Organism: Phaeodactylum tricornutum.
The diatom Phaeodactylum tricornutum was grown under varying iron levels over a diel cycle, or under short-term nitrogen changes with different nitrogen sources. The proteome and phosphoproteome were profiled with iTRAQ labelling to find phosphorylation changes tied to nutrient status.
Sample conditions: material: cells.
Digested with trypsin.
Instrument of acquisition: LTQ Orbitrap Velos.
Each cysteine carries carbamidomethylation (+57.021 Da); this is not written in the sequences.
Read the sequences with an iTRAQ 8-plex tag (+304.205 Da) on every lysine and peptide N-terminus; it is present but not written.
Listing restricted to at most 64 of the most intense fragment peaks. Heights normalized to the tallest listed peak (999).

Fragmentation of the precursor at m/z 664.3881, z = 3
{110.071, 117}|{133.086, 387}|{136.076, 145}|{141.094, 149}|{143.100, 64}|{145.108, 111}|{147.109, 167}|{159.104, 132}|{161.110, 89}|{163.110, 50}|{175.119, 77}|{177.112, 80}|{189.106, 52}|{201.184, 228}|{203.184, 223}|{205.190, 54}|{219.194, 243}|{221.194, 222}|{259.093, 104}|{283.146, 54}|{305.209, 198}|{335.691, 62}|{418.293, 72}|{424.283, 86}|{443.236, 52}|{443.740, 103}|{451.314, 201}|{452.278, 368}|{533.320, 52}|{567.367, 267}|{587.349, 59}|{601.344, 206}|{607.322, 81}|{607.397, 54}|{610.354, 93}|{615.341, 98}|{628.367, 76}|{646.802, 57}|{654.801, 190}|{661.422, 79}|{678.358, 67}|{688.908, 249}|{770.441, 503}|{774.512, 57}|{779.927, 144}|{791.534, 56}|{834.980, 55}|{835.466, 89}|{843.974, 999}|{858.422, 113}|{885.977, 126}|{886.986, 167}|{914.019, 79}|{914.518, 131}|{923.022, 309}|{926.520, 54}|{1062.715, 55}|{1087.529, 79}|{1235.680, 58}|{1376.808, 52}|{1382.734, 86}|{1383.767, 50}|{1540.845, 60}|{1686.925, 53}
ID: FYGADASALLARK [high]
Mods: only the fixed ones
Formula: C77[13C]14H147N23[15N]2O24
Calculated monoisotopic mass: 1990.1461 Da
Share of listed intensity explained: 30%
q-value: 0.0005
Protein match: Uncharacterized protein (PTTT1_LOCUS34324, A0A8J9T9V5)
Organism: Phaeodactylum tricornutum
Order not shown by the fragments: G3-D5, A6-A8, L10-R12
What each peak is: 136.076 Imm-Y, 305.209 tag ion, 424.283 a1, 451.314 y1, 452.278 b1, 567.367 y8^2, 587.349 a2, 615.341 b2, 661.422 y3-NH3, 688.908 y11^2, 770.441 y12^2, 774.512 y4-NH3, 791.534 y4, 858.422 b5, 1087.529 b8, 1376.808 y11, 1540.845 b12